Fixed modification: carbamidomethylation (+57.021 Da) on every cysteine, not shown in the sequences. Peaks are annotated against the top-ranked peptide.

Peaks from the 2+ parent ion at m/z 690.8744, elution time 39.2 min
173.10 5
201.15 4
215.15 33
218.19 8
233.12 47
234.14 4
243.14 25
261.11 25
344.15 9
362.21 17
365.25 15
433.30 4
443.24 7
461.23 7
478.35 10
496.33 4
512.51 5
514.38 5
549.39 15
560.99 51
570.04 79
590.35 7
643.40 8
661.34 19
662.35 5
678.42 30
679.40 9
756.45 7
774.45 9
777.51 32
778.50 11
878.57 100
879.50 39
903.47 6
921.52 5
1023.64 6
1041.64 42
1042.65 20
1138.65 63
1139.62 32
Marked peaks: 201.15 (y_2-NH3); 215.15 (a_2); 218.19 (y_2); 243.14 (b_2); 365.25 (y_3); 461.23 (y_4-NH3); 478.35 (y_4); 512.51 (y_9-H2O++); 549.39 (y_5); 560.99 (y_10-H2O++); 570.04 (y_10++); 661.34 (y_6-NH3); 662.35 (y_6-NH3 13C); 678.42 (y_6); 679.40 (y_6 13C); 777.51 (y_7); 778.50 (y_7 13C); 878.57 (y_8); 879.50 (y_8 13C); 903.47 (b_8); 1023.64 (y_9-H2O); 1041.64 (y_9); 1042.65 (y_9 13C); 1138.65 (y_10); 1139.62 (y_10 13C)
Sequences that fit:
* IEPYTVEALFAK | 99%
Molecular formula: C66H101N13O19
Monoisotopic mass: 1379.7337 Da
Explained intensity: 80%
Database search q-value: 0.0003
Precursor neutral mass: 1379.734 Da

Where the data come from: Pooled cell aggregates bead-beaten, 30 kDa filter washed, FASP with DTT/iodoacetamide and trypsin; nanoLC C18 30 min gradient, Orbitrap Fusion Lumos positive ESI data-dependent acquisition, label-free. Sample conditions: organism: enrichment culture (Acetobacterium wieringae and Comamonas sp.); material: cells; medium: H2/bicarbonate minimal medium; treatment: isoprene; time: 10 days. Protease used: trypsin. Fragmentation: HCD; instrument: Orbitrap Fusion Lumos. Fragment m/z values are accurate only to about 0.5.